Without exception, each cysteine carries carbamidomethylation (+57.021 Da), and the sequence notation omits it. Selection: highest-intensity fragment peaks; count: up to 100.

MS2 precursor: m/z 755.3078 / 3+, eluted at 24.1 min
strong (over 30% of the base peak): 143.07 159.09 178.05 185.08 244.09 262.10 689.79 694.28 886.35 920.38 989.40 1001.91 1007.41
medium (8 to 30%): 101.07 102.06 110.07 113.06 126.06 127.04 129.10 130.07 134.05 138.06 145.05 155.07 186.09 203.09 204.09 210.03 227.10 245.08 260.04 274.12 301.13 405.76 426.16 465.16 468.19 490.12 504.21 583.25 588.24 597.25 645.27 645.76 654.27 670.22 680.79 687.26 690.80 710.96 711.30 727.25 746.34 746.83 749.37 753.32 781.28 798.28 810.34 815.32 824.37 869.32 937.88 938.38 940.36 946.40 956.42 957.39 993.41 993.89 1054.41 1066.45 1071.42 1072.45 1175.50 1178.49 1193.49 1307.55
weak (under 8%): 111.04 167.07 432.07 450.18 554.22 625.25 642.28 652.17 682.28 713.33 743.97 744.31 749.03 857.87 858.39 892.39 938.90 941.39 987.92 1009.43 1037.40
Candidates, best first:
#1 DQSHPEPESWNAAQHCQQD 99%
PTMs: only the fixed ones
Molecular formula: C92H130N30O36S
Monoisotopic mass: 2262.8985 Da
Error: +1.4 ppm
Cleavages seen: 14 of 18
Protein: Extracellular matrix protein 1 (ECM1, Q16610)
Taxon: Homo sapiens
Measured neutral mass: 2262.902 Da
Residues the ladder does not order: D1-Q2, S3-H4, P5-E6, P7-E8
Labelled peaks: 159.09 imm(W), 1007.41 b9, 1001.91 b17^2, 920.38 b8, 689.79 b12^2, 694.28 b6, 989.40 b9-H2O, 886.35 y7, 244.09 b2, 262.10 y2, 957.39 y8, 245.08 y2-NH3, 468.19 b4, 101.07 imm(Q), 654.27 b11^2, 110.07 imm(H), 938.38 b16^2+i, 869.32 y7-NH3, 1193.49 b10, 940.36 y8-NH3, 1071.42 y9, 687.26 y5, 134.05 y1, 937.88 b16^2, 1054.41 y9-NH3, 798.28 y6-NH3, 597.25 b10^2, 993.41 b17-NH3^2, 588.24 b10-H2O^2, 670.22 y5-NH3, 504.21 b9^2, 815.32 y6, 645.76 b11-NH3^2, 301.13 internal WN, 426.16 internal QHC, 680.79 b12-H2O^2, 645.27 b11-H2O^2, 227.10 internal PE, 274.12 b5-H2O^2, 1175.50 b10-H2O, 186.09 internal NA, 102.06 imm(E), 554.22 internal QHCQ, 450.18 b4-H2O, 857.87 b15^2

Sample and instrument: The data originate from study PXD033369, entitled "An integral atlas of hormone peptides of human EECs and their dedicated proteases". The sample originates from Homo sapiens. Sample details: genotype: wild type. The workflow contained no protease digestion step. Instrument = Orbitrap Exploris 480.